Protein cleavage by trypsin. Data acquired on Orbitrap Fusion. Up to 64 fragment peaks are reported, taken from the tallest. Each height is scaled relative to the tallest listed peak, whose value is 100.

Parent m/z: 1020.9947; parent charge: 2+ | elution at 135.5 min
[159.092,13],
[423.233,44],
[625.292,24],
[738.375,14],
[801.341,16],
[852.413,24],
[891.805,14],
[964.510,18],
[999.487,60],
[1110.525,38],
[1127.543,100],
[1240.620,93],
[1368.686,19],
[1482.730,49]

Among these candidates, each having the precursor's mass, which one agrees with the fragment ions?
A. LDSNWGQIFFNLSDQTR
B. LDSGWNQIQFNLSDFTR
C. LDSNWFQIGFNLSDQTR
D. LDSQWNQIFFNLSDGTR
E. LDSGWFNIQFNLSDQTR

The peptide is LDSGWNQIQFNLSDFTR (B).

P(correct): 99%
Ions assigned: 159.092 immonium W | 423.233 y_3 | 625.292 y_5 | 738.375 y_6 | 801.341 b_7 | 852.413 y_7 | 999.487 y_8 | 1110.525 y_9-17 | 1127.543 y_9 | 1240.620 y_10 | 1368.686 y_11 | 1482.730 y_12